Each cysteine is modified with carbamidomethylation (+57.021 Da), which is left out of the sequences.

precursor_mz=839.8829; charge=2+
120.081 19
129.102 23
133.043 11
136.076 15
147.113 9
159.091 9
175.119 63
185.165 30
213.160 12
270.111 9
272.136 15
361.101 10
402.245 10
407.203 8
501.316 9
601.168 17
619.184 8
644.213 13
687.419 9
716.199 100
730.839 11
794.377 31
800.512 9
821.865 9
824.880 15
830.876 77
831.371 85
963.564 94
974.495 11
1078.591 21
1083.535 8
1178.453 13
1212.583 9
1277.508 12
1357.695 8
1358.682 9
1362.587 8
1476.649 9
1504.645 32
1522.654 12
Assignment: MSCAEDYLSVVLNR plus a sodium ion in place of a proton (+21.982 Da), site not determined (prob. 0.90)
Matched peaks: y1 (175.119), y3 (402.245), y4 (501.316), y6 (687.419), y7 (800.512), y8 (963.564), y9 (1078.591), y12^2 (730.839), b5 (601.168), b6 (716.199), b10 (1178.453), b11 (1277.508), b13 (1504.645), y2-NH3 (272.136), y10-NH3 (1212.583), b3-H2O (361.101), a13 (1476.649), precursor-H2O^2 (830.876), precursor-NH3^2 (831.371), VL-CO internal (185.165), VL internal (213.160), immonium C(cam) (133.043), immonium Y (136.076)

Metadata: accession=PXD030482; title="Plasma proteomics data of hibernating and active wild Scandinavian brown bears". Sampled organism(s): Ursus arctos arctos. Experimental condition: material: blood plasma (EDTA); extract: 50K MWCO filter permeate. The enzyme used for digestion was trypsin. MS/MS on Q Exactive HF, fragmentation by HCD.